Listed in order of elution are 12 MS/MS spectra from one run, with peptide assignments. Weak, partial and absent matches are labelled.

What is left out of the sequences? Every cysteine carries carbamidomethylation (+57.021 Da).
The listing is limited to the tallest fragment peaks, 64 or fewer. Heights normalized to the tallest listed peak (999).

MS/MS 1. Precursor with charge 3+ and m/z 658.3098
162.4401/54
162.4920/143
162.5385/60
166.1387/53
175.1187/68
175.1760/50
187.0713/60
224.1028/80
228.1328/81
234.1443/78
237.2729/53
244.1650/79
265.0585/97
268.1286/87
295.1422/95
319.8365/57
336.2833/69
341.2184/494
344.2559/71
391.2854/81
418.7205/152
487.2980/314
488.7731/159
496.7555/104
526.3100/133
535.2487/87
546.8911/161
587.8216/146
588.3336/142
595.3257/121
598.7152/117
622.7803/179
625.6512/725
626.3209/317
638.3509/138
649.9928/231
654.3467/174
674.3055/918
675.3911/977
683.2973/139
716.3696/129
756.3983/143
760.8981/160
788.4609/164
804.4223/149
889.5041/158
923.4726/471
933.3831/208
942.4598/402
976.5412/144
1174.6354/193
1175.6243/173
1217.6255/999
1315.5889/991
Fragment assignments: 175.1187 [y1] | 487.2980 [y4] | 788.4609 [y7] | 889.5041 [y8] | 976.5412 [y9] | 488.7731 [y9^2] | 1174.6354 [y11] | 587.8216 [y11^2] | 638.3509 [y12^2] | 760.8981 [y15^2] | 804.4223 [y16^2] | 265.0585 [b2] | 268.1286 [b3-98] | 625.6512 [p-98^3]
Call: S(+79.97)PTSSSATPTSTISTPSKR, 98%
Modifications: phosphorylation on S1
Formula: C77H134N23O35P
Monoisotopic mass: 1971.9150 Da
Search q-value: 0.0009

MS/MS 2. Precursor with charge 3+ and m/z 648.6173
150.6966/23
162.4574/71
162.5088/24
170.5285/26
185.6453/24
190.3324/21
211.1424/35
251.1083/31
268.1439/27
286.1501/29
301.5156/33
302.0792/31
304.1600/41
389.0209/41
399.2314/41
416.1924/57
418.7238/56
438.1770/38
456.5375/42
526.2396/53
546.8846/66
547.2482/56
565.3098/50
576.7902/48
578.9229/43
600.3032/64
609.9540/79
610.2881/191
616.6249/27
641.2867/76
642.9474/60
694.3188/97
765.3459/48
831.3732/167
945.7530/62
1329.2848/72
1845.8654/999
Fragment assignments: 304.1600 [y2] | 547.2482 [y5] | 694.3188 [y6] | 831.3732 [y7] | 416.1924 [y7^2] | 641.2867 [y11^2] | 286.1501 [b2] | 399.2314 [b3] | 526.2396 [y9-18^2] | 268.1439 [b2-18] | 565.3098 [b5-98] | 576.7902 [b10-98^2] | 642.9474 [p-17^3]
Call: ERLPS(+79.97)PDHTHFGGEER, 90%
Modifications: phosphorylation on S5
Formula: C79H119N26O30P
Monoisotopic mass: 1942.8323 Da
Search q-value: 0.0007

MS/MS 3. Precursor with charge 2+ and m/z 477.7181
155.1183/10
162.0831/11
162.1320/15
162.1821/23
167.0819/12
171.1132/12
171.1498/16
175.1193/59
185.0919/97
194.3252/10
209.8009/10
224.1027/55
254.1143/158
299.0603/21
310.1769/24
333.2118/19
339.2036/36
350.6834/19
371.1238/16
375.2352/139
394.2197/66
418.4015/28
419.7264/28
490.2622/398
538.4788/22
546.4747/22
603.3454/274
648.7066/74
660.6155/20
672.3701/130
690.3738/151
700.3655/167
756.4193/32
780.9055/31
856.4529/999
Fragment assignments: 175.1193 [y1] | 375.2352 [y3] | 490.2622 [y4] | 603.3454 [y5] | 690.3738 [y6] | 394.2197 [y7^2] | 672.3701 [y6-18] | 167.0819 [b2-98] | 254.1143 [b3-98] | 185.0919 [internal PS]
Call: S(+79.97)PSIDSIR, 98%
Modifications: phosphorylation on S1
Formula: C36H64N11O17P
Monoisotopic mass: 953.4219 Da

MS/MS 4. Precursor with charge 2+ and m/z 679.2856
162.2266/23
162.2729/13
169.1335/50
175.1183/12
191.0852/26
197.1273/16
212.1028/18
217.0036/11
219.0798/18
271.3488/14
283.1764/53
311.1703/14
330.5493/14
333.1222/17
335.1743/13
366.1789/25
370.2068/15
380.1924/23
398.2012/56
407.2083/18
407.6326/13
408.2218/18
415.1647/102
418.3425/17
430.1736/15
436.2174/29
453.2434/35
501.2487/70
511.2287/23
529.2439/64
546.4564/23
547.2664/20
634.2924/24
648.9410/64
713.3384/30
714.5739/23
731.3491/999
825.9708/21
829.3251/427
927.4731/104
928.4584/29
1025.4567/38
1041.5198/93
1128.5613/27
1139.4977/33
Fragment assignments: 175.1183 [y1] | 407.2083 [y3] | 829.3251 [y7] | 415.1647 [y7^2] | 1025.4567 [y9] | 1139.4977 [y11] | 219.0798 [b2] | 333.1222 [b4] | 430.1736 [b5] | 529.2439 [b6] | 713.3384 [b8] | 547.2664 [y5-98] | 634.2924 [y6-98] | 731.3491 [y7-98] | 366.1789 [y7-98^2] | 927.4731 [y9-98] | 1041.5198 [y11-98] | 1128.5613 [y12-98] | 511.2287 [b6-18] | 191.0852 [a2] | 501.2487 [a6] | 169.1335 [internal PV-28] | 197.1273 [internal PV] | 212.1028 [internal GGP] | 311.1703 [internal GGPV]
Call: MSGGPVPSAS(+79.97)MTR, 80%; alternatively MSGGPVPS(+79.97)ASMTR, 15%
The fragments leave the site open.

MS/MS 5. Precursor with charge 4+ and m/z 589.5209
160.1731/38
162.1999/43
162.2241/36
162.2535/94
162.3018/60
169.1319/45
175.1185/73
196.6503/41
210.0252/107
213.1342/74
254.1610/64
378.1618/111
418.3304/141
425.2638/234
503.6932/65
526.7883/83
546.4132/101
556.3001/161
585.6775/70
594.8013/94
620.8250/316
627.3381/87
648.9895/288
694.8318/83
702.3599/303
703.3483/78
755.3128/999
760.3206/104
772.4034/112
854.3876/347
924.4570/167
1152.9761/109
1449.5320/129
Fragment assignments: 175.1185 [y1] | 425.2638 [y3] | 213.1342 [y3^2] | 556.3001 [y4] | 627.3381 [y5] | 254.1610 [b2] | 755.3128 [b6] | 378.1618 [b6^2] | 854.3876 [b7] | 526.7883 [y9-98^2] | 620.8250 [y11-98^2] | 702.3599 [y12-98^2]
Call: RPPCEDVYSTKS(+79.97)DLAMHIR, 95%
Modifications: phosphorylation on S12
Formula: C96H156N29O34PS2
Monoisotopic mass: 2354.0549 Da

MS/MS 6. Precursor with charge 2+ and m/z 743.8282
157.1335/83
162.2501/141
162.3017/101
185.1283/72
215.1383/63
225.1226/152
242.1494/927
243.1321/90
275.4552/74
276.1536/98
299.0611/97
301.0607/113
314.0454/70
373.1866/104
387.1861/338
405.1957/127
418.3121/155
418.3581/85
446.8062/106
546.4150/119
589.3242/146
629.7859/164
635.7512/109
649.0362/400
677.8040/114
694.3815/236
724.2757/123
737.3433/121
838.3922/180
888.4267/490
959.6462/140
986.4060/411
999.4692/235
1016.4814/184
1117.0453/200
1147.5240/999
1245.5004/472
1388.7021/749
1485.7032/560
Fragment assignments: 276.1536 [y2] | 405.1957 [y3] | 589.3242 [y5] | 986.4060 [y8] | 1245.5004 [y10] | 242.1494 [b2] | 373.1866 [b3] | 387.1861 [y3-18] | 888.4267 [y8-98] | 1016.4814 [y9-98] | 1147.5240 [y10-98] | 225.1226 [b2-17] | 157.1335 [internal AI-28] | 185.1283 [internal AI] | 215.1383 [internal IE-28] | 243.1321 [internal IE]
Call: LQMQS(+79.97)TEAIEEK, 55%; alternatively LQMQST(+79.97)EAIEEK, 45%
The fragments leave the site open.

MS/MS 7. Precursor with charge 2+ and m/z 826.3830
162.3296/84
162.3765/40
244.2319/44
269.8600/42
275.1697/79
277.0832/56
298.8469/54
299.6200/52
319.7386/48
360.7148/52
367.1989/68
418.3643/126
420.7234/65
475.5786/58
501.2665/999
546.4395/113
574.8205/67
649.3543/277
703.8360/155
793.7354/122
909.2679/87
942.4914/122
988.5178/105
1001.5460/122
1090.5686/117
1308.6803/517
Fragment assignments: 275.1697 [y2] | 501.2665 [y4] | 942.4914 [y9] | 703.8360 [y13^2] | 1308.6803 [y13-98]
Call: SGTPSLS(+79.97)PSSAVPEQK, 65%; alternatively SGTPS(+79.97)LSPSSAVPEQK, 20%
The fragments leave the site open.

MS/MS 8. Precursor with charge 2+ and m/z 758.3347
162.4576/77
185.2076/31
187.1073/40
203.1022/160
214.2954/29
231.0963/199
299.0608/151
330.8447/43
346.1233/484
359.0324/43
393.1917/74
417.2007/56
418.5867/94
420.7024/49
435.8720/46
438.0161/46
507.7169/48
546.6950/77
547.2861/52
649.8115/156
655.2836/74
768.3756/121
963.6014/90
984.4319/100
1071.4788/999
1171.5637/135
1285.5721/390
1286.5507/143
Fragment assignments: 393.1917 [y3] | 655.2836 [y5] | 768.3756 [y6] | 984.4319 [y8] | 1071.4788 [y9] | 1285.5721 [y11] | 231.0963 [b2] | 346.1233 [b3] | 203.1022 [a2] | 187.1073 [internal VS]
Call: TEDVSSEIFDMSR, 99%
Modifications: none
Formula: C62H98N16O26S
Monoisotopic mass: 1514.6559 Da
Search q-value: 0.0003

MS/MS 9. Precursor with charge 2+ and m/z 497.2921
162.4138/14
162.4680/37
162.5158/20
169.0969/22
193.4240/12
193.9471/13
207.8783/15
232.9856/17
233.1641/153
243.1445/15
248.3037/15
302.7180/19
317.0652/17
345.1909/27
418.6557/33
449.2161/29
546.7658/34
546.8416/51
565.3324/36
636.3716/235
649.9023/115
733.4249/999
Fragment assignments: 565.3324 [y5] | 636.3716 [y6] | 733.4249 [y7] | 243.1445 [b2-18] | 233.1641 [a2] | 169.0969 [internal PA]
Call: LFPAGFTLK, 90%
Modifications: none
Formula: C50H76N10O11
Monoisotopic mass: 992.5695 Da
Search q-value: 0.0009

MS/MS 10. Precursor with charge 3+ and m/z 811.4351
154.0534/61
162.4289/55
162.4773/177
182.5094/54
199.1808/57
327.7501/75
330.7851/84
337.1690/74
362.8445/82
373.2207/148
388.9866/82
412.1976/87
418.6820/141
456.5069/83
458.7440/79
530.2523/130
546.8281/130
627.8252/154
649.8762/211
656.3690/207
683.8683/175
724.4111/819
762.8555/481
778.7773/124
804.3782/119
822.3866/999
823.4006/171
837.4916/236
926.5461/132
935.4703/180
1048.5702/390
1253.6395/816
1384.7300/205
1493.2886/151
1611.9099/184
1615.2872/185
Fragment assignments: 373.2207 [y3] | 822.3866 [y7] | 935.4703 [y8] | 1048.5702 [y9] | 926.5461 [b10] | 1384.7300 [b14] | 724.4111 [y7-98] | 804.3782 [y7-18] | 837.4916 [y8-98] | 1253.6395 [b13-18] | 627.8252 [b13-17^2] | 683.8683 [b14-18^2] | 778.7773 [p-98^3]
Call: RGSAIGIGTIEESLIIPGKS(+79.97)PTR, 60%

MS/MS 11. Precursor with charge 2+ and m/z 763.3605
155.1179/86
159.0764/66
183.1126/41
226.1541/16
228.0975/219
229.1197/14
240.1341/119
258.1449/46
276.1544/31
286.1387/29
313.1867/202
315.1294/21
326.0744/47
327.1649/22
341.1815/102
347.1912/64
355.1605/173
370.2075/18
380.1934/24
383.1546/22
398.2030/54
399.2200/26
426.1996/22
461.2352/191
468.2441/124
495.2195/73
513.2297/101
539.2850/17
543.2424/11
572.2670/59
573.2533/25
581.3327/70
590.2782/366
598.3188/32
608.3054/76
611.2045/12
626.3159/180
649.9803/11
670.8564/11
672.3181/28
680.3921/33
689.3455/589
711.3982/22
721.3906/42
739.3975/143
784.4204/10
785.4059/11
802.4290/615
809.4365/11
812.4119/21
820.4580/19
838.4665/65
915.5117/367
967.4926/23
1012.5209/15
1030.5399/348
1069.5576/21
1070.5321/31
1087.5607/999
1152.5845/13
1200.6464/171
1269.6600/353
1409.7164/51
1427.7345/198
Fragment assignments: 276.1544 [y2] | 347.1912 [y3] | 461.2352 [y4] | 590.2782 [y5] | 689.3455 [y6] | 802.4290 [y7] | 915.5117 [y8] | 1030.5399 [y9] | 1087.5607 [y10] | 1200.6464 [y11] | 159.0764 [b2] | 326.0744 [b3] | 611.2045 [b6] | 258.1449 [y2-18] | 572.2670 [y5-18] | 573.2533 [y5-17] | 672.3181 [y6-17] | 784.4204 [y7-18] | 785.4059 [y7-17] | 1012.5209 [y9-18] | 1069.5576 [y10-18] | 1070.5321 [y10-17] | 1269.6600 [y12-98] | 670.8564 [y13-98^2] | 228.0975 [b3-98] | 341.1815 [b4-98] | 398.2030 [b5-98] | 513.2297 [b6-98] | 626.3159 [b7-98] | 739.3975 [b8-98] | 838.4665 [b9-98] | 1152.5845 [b12-98] | 229.1197 [internal DL] | 286.1387 [internal LGD] | 315.1294 [internal ENA] | 399.2200 [internal LGDL]
Call: SAS(+79.97)LGDLLVENAEK, 99%
Modifications: phosphorylation on S3
Formula: C61H105N16O27P
Monoisotopic mass: 1524.7073 Da
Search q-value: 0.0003

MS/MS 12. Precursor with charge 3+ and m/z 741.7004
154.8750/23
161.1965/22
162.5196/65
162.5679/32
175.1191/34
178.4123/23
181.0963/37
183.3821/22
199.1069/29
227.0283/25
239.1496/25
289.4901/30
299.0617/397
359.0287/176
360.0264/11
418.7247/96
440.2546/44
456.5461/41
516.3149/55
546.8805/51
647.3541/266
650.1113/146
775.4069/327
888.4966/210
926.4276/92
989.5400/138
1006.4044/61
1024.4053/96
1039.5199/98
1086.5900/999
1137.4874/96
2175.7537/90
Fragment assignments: 175.1191 [y1] | 516.3149 [y4] | 647.3541 [y5] | 775.4069 [y6] | 888.4966 [y7] | 989.5400 [y8] | 1086.5900 [y9] | 1024.4053 [b9] | 1137.4874 [b10] | 926.4276 [b9-98] | 1006.4044 [b9-18] | 1039.5199 [b10-98] | 181.0963 [internal PT-18] | 199.1069 [internal PT]
Call: SGS(+79.97)PTHYTLLPTLQMEVLR, 65%; alternatively SGSPT(+79.97)HYTLLPTLQMEVLR, 10%; alternatively S(+79.97)GSPTHYTLLPTLQMEVLR, 10%
The fragments leave the site open.

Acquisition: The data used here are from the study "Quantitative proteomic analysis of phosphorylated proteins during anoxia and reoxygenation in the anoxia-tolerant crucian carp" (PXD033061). The sample is from Carassius carassius. Brain tissue lysed, acetone-precipitated, reduced, alkylated and trypsin-digested; phosphopeptides enriched on TiO2; nano-LC C18 50 cm, 180 min gradient; Q Exactive data-dependent top-10 HCD, label-free quantitation. The digesting enzyme was trypsin. The instrument was Q Exactive.